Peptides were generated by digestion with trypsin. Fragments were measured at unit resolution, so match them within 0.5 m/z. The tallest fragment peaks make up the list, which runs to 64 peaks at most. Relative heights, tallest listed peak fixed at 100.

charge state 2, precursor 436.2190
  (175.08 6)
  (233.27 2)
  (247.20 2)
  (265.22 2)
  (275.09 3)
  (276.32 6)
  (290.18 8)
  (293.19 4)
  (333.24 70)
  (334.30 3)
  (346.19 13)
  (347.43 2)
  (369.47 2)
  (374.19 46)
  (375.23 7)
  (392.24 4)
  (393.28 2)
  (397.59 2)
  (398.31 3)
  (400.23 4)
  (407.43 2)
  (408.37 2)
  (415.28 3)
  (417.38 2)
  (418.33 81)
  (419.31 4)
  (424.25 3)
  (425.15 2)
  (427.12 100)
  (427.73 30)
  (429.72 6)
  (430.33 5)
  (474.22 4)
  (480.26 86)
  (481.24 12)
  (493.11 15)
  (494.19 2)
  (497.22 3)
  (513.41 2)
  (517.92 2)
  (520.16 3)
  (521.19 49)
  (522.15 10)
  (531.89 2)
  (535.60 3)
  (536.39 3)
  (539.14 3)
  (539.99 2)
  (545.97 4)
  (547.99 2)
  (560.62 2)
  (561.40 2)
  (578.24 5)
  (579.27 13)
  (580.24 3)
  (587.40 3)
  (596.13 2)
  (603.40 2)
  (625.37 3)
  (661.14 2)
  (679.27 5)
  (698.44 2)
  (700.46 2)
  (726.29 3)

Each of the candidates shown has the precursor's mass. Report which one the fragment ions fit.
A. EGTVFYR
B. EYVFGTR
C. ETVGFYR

Option B. Matched b and y ions per candidate: 1 for A, 10 for B and 1 for C.

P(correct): 98%
Labelled peaks: p-H2O++ = 427.12, y4+ = 480.26, y3+ = 333.24, b4-H2O+ = 521.19, b3-H2O+ = 374.19, y5+ or b5-NH3+ = 579.27, y4+ isotope = 481.24, b4-H2O+ isotope = 522.15, y1+ = 175.08, y2+ = 276.32, b6-H2O+ = 679.27, b5-H2O+ = 578.24, b3+ = 392.24, b2+ = 293.19, b2-H2O+ = 275.09